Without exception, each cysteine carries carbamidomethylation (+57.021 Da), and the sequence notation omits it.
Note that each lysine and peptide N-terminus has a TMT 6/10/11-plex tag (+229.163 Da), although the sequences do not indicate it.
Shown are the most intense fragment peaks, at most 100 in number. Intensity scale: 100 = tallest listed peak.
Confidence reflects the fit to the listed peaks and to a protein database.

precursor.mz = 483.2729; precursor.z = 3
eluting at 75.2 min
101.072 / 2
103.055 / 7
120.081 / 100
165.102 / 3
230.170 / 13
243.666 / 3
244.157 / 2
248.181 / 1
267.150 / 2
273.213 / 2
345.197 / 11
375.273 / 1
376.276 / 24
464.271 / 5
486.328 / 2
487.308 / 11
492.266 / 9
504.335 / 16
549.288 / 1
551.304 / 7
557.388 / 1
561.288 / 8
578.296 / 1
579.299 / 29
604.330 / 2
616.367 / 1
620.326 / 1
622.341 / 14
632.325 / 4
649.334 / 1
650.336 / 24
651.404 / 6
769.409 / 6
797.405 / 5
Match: DFSAFFQK
Confidence: 0.99
Elemental formula: C64[13C]8H104N12[15N]2O17
Calculated monoisotopic mass: 1446.7913 Da
Intensity explained: 92%
Bond coverage: 7 of 7
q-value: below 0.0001
Source protein: Mitochondrial proton/calcium exchanger protein (Letm1, Q9Z2I0)
Measured neutral mass: 1446.797 Da
Stretches of unproven order: none
Interpreted peaks: y1 at 376.276; y2 at 504.335; y3 at 651.404; b1 at 345.197; b2 at 492.266; b3 at 579.299; b4 at 650.336; b5 at 797.405; y2-H2O at 486.328; y2-NH3 at 487.308; y2-NH3++ at 244.157; b3-H2O at 561.288; b4-H2O at 632.325; a2 at 464.271; a3 at 551.304; a4 at 622.341; a5 at 769.409; imm. Q at 101.072; imm. F at 120.081; tag ion at 230.170

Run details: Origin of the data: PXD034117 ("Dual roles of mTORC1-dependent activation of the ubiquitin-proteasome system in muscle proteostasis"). The sample material stems from Mus musculus. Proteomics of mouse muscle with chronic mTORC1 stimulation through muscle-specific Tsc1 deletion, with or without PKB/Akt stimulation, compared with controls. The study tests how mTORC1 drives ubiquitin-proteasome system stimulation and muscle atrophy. Sample conditions: material: skeletal muscle. The enzyme used for digestion was trypsin. Instrument for these spectra: Q Exactive HF.